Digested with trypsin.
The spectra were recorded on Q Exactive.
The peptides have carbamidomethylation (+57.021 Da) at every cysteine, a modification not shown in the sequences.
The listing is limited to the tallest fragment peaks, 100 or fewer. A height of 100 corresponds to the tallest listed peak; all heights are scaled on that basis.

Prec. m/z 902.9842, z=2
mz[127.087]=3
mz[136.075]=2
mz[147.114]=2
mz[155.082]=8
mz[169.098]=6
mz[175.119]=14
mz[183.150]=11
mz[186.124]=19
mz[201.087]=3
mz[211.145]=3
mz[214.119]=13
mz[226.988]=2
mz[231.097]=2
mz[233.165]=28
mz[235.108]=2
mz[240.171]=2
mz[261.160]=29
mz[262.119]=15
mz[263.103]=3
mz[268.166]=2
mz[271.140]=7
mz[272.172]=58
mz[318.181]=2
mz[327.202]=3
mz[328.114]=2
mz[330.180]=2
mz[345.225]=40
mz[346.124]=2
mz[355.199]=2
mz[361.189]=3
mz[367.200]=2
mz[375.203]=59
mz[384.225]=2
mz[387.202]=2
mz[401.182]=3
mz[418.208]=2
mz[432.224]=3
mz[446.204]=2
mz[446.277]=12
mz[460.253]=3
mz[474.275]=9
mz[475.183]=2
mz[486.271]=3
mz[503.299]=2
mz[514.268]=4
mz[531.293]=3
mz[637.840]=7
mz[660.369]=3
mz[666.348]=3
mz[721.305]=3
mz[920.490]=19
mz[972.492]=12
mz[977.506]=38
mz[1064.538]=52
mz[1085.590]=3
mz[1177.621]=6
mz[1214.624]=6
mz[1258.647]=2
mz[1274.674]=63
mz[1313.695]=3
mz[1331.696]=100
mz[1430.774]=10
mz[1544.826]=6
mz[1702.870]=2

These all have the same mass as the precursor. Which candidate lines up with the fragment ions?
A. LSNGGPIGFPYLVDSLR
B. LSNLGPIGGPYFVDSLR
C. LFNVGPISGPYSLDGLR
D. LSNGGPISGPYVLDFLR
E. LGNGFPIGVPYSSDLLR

LFNVGPISGPYSLDGLR, choice C. Matching the b and y ions to the spectrum gives 1 for A, 1 for B, 17 for C, 1 for D and 1 for E.

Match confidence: 0.99
Annotation: 127.087 is int GP-CO | 136.075 is Y immonium | 155.082 is int GP | 175.119 is y1 | 183.150 is int PI-CO | 186.124 is int NV-CO | 211.145 is int PI | 214.119 is int NV | 233.165 is a2 | 261.160 is b2 | 262.119 is int FN | 268.166 is int GPI | 271.140 is int NVG | 345.225 is y3 | 355.199 is int GPIS | 361.189 is int FNV | 375.203 is b3 | 418.208 is int FNVG | 446.277 is a4 | 460.253 is y4 | 474.275 is b4 | 503.299 is a5 | 514.268 is b5-NH3 | 531.293 is b5 | 637.840 is y12++ | 660.369 is y6 | 666.348 is y13++ | 920.490 is y8 | 977.506 is y9 | 1064.538 is y10 | 1177.621 is y11 | 1214.624 is b12-H2O | 1274.674 is y12 | 1313.695 is y13-H2O | 1331.696 is y13 | 1430.774 is y14
Likely also present: FDETVEIAMNLGVDPR [z=2] - 263.103 is b2 | 272.172 is y2 | 387.202 is y3 | 486.271 is y4 | 721.305 is b6 | 972.492 is y9